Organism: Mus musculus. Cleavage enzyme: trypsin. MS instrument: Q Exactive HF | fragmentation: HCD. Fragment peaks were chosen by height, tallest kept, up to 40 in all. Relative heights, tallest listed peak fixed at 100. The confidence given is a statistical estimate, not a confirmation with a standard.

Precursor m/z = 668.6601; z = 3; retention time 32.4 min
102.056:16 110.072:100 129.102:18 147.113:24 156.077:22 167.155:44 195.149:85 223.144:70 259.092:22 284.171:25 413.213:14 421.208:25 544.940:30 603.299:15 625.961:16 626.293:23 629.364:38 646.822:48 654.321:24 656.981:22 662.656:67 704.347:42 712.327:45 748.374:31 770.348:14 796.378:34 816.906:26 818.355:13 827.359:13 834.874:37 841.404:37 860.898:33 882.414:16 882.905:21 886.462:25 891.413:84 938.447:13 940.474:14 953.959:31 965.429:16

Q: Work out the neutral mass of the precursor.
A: A neutral mass of 2002.958 Da follows from (m/z − 1.00728) × 3.

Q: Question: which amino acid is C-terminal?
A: Histidine, H.

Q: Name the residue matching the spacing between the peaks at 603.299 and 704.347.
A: They sit 101.048 apart, and that matches threonine (T) (residue mass 101.048).

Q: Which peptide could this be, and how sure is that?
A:
- EEIHNNVEVVHTYRQH - near certain, 99%

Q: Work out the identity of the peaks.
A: {"H immonium": 110.07, "prec-18(3+)": 662.66, "y5": 704.35, "y6": 841.40, "y12(2+)": 748.37, "y13(3+)": 544.94, "y13(2+)": 816.91, "y6(2+)": 421.21, "y1": 156.08, "b2": 259.09, "b8": 965.43, "a1": 102.06, "y4": 603.30, "y7": 940.47}